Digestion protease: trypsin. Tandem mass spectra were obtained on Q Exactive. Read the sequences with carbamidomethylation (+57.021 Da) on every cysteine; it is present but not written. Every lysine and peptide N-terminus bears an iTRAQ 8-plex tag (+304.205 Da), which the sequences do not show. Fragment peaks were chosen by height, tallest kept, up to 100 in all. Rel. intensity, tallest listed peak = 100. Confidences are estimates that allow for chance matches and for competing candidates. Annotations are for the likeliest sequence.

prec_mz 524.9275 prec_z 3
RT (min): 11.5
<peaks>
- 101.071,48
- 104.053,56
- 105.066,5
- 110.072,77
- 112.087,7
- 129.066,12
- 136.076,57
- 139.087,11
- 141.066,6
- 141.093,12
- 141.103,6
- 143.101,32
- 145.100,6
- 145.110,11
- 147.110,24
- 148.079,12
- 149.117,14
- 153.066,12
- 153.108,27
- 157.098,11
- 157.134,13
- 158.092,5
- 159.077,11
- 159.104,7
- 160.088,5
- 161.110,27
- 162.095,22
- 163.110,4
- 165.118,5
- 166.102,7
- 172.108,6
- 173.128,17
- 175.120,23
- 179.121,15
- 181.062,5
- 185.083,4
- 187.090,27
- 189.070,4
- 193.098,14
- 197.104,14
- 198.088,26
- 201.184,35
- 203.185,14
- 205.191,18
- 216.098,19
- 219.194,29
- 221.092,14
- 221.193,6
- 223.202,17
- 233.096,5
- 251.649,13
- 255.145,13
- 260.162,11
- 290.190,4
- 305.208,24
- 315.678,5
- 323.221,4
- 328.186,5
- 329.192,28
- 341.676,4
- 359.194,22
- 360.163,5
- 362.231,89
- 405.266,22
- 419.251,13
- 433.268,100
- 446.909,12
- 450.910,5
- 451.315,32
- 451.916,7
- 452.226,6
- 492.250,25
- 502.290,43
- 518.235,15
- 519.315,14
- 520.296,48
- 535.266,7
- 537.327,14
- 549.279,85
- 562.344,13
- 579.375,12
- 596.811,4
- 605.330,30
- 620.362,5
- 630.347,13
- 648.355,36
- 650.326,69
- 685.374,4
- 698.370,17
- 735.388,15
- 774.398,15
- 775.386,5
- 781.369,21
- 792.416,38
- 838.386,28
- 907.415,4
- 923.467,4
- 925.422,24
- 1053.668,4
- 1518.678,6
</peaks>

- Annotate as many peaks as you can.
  {"101.071": "Q immonium", "104.053": "M immonium", "112.087": "R-NH3 immonium", "136.076": "Y immonium", "255.145": "y2-NH3", "329.192": "y3", "362.231": "b1", "405.266": "a2", "433.268": "b2", "492.250": "y4", "502.290": "b3-H2O", "518.235": "y10-H2O 2+", "520.296": "b3", "549.279": "y5", "620.362": "a4", "630.347": "b4-H2O", "648.355": "b4", "650.326": "y6", "907.415": "y9-H2O", "923.467": "b7", "925.422": "y9"}

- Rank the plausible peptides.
  GASQAGM[Oxidation]TGYGRP
P(correct): 99%

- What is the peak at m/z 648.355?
  The peak at m/z 648.355 is the ion b4, which here means the first 4 residues (GASQ), charge 1+.

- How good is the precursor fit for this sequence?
  With a calculated m/z of 524.9296, the error comes to -4.0 ppm.

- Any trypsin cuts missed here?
  No.

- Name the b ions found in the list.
  b1, b2, b3, b4 and b7.